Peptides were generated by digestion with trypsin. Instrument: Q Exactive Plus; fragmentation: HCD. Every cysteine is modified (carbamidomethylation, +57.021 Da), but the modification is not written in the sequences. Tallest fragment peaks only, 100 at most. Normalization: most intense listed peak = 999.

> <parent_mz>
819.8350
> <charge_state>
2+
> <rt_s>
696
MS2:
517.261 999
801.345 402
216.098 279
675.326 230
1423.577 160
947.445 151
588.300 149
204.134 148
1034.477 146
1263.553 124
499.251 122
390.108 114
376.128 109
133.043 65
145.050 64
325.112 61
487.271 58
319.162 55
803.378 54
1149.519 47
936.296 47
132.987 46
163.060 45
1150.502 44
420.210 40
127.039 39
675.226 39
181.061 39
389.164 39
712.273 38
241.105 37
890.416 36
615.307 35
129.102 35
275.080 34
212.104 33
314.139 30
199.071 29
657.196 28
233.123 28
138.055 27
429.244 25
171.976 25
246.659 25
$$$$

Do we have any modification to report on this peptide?
No, none.

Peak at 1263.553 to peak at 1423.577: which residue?
The observed gap, 160.024, agrees with the residue mass of cysteine (C) with carbamidomethylation, 160.031.

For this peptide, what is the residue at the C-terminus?
K, that is, lysine.

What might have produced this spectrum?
{"SQCNDSGSQSAPTDGK": "99%"}

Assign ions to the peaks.
204.134 y2, 319.162 y3, 420.210 y4, 517.261 y5, 588.300 y6, 675.326 y7, 890.416 y9, 947.445 y10, 1034.477 y11, 1263.553 y13, 1423.577 y14, 216.098 b2, 376.128 b3, 129.102 y1-H2O, 499.251 y5-H2O, 199.071 b2-NH3, 275.080 internal-CN, 390.108 internal-CND, 133.043 imm. C(cam)